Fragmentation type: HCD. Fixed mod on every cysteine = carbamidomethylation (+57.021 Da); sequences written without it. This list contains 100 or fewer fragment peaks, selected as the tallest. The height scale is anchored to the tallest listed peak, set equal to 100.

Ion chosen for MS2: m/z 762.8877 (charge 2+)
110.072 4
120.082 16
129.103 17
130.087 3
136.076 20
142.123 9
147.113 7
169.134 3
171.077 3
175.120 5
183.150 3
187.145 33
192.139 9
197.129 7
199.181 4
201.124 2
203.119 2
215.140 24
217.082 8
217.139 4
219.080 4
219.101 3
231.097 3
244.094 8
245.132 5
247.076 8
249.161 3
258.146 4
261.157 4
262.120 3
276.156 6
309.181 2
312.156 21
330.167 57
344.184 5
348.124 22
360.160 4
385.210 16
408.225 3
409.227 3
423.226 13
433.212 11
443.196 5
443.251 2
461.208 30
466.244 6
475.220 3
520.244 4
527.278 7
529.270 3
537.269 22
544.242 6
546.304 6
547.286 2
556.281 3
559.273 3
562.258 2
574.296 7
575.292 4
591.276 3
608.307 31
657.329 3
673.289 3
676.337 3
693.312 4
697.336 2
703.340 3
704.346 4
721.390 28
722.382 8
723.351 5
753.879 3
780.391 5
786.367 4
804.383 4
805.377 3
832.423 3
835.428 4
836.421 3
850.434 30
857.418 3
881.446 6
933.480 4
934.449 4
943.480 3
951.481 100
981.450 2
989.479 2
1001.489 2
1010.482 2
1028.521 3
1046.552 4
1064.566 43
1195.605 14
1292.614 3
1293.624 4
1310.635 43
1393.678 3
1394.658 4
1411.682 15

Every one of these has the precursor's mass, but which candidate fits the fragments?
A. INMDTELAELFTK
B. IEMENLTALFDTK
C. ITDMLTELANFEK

Option C. Matches among the b and y ions: 2 for A, 2 for B and 17 for C.

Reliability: high
Assigned peaks:
  951.481 y8
  330.167 b3
  1064.566 y9
  1310.635 y11
  187.145 a2
  608.307 y5
  850.434 y7
  461.208 b4
  721.390 y6
  215.140 b2
  537.269 y4
  348.124 TDM internal
  312.156 b3-H2O
  129.103 y1-H2O
  120.082 F immonium
  1411.682 y12
  1195.605 y10
  423.226 y3
  433.212 a4
  217.082 TD internal
  247.076 DM internal
  197.129 b2-H2O
  147.113 y1
  574.296 b5
  276.156 y2
  245.132 ML internal
  344.184 LTE internal
  443.196 b4-H2O
  258.146 y2-H2O
  360.160 DML internal
  786.367 b7-H2O
  219.080 DM-CO internal
  1394.658 y12-NH3
  934.449 y8-NH3
  520.244 y4-NH3
  1046.552 y9-H2O
  217.139 ML-CO internal
  1293.624 y11-H2O isotope
  804.383 b7
  657.329 b6-H2O
  832.423 y7-H2O
  556.281 b5-H2O
  591.276 y5-NH3
  130.087 y1-NH3
  753.879 precursor-H2O++
  262.120 NF internal
  1393.678 y12-H2O
  231.097 TE internal
  1292.614 y11-H2O
  697.336 y12-H2O++